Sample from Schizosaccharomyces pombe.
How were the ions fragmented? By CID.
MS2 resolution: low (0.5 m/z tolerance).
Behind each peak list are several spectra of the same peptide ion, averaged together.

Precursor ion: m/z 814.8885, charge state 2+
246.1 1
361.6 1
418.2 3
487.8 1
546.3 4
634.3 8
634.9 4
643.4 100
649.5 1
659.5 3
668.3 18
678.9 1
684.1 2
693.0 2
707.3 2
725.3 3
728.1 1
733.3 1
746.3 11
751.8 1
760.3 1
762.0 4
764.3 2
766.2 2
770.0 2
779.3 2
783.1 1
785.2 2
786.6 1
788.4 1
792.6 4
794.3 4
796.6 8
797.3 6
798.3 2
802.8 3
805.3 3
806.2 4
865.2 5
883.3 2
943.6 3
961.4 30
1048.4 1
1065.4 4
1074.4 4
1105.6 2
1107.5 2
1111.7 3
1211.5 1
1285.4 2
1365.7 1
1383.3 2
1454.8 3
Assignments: 246.1 y2 +AR, 418.2 y4 +GD, 546.3 y5 +Q, 659.5 y6 +L, 746.3 y7 +S, 961.4 y10 +GSA, 1074.4 y11 +I, 643.4 y13++ +PN, 668.3 b6, 725.3 b7 +G, 1454.8 b15, 943.6 y10-H2O, 634.3 y13-H2O++, 794.3 b8-H2O, 865.2 b9-H2O, 1065.4 b11-H2O
Peptide candidates:
#1 C(+39.99)TVPNIGSASLQGDAR (confidence 99%)
Calculated monoisotopic mass: 1627.7624 Da; Cleavages seen: 10 of 15; Organism: Schizosaccharomyces pombe